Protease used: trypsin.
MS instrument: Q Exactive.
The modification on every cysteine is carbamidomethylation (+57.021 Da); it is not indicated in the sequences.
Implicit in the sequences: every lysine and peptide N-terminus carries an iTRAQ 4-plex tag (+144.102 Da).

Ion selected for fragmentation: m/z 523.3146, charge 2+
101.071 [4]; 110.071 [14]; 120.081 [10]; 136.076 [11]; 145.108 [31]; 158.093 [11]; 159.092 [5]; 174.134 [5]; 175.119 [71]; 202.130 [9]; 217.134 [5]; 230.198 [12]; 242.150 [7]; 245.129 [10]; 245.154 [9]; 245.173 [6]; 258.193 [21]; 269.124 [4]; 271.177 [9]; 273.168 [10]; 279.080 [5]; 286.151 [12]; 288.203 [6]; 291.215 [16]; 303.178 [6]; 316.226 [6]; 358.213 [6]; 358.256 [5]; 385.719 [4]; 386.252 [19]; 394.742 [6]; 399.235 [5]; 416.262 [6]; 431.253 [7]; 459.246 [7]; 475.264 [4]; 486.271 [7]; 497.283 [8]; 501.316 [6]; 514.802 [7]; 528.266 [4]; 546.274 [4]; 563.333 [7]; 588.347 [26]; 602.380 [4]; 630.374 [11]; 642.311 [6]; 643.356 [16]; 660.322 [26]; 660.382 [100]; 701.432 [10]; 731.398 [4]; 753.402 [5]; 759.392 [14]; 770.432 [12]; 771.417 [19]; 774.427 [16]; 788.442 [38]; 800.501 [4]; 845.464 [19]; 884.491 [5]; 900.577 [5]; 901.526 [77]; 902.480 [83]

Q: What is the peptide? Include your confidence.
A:
1. LQPFLQR (firm)

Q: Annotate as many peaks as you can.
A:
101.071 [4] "imm Q"; 110.071 [14] "?"; 120.081 [10] "imm F"; 136.076 [11] "?"; 145.108 [31] "whole tag"; 158.093 [11] "y1-NH3"; 159.092 [5] "?"; 174.134 [5] "?"; 175.119 [71] "y1"; 202.130 [9] "?"; 217.134 [5] "int(PF-CO)"; 230.198 [12] "a1"; 242.150 [7] "int(LQ)"; 245.129 [10] "int(PF)"; 245.154 [9] "?"; 245.173 [6] "?"; 258.193 [21] "b1"; 269.124 [4] "?"; 271.177 [9] "?"; 273.168 [10] "?"; 279.080 [5] "?"; 286.151 [12] "y2-NH3"; 288.203 [6] "?"; 291.215 [16] "?"; 303.178 [6] "y2"; 316.226 [6] "?"; 358.213 [6] "int(PFL)"; 358.256 [5] "a2"; 385.719 [4] "?"; 386.252 [19] "b2"; 394.742 [6] "?"; 399.235 [5] "y3-NH3"; 416.262 [6] "y3"; 431.253 [7] "?"; 459.246 [7] "?"; 475.264 [4] "?"; 486.271 [7] "int(QPFL)"; 497.283 [8] "?"; 501.316 [6] "?"; 514.802 [7] "p-NH3^2+"; 528.266 [4] "?"; 546.274 [4] "?"; 563.333 [7] "y4"; 588.347 [26] "?"; 602.380 [4] "a4"; 630.374 [11] "b4"; 642.311 [6] "?"; 643.356 [16] "y5-NH3"; 660.322 [26] "?"; 660.382 [100] "y5"; 701.432 [10] "?"; 731.398 [4] "?"; 753.402 [5] "?"; 759.392 [14] "?"; 770.432 [12] "?"; 771.417 [19] "y6-NH3"; 774.427 [16] "?"; 788.442 [38] "y6"; 800.501 [4] "?"; 845.464 [19] "?"; 884.491 [5] "?"; 900.577 [5] "?"; 901.526 [77] "?"; 902.480 [83] "?"

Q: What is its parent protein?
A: Large proline-rich protein BAG6 (Bag6, Q9Z1R2), residues 291 to 297.

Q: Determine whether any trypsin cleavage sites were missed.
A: None present.